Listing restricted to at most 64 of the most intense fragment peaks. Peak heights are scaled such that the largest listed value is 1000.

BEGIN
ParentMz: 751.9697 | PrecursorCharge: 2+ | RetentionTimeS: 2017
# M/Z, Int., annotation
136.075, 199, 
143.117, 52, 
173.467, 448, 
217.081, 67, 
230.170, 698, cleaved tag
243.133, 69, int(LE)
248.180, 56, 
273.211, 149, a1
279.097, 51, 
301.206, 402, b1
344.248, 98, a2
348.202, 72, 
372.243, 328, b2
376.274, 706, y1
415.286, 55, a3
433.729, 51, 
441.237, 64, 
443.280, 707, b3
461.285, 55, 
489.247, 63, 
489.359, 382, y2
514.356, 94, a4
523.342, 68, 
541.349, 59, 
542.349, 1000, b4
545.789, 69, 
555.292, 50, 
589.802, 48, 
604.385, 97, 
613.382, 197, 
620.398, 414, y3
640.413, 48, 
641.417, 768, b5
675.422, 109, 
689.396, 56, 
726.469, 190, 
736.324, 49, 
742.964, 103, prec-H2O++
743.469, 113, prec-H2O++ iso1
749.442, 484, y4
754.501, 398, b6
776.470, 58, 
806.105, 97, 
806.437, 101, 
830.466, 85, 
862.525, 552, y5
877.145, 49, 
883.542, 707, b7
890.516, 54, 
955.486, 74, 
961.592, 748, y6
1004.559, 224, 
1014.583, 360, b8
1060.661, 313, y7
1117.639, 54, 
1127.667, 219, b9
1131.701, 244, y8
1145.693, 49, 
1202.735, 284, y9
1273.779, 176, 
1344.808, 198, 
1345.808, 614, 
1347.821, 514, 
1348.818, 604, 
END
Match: (tmt)-AAAVVLEMIK(tmt) [99%]
Modifications: a TMT 6/10/11-plex tag on the N-terminus and a TMT 6/10/11-plex tag on K10 | Monoisotopic mass: 1501.9308 Da | Precursor error: -3.9 ppm | Protein: RuvB-like helicase (CTHT_0006170, G0RYC2) | Observed mass: 1501.925 Da

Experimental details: The biological source of the sample is Thermochaetoides thermophila. Digest: trypsin. The instrument was Q Exactive Plus, and the fragmentation method was HCD.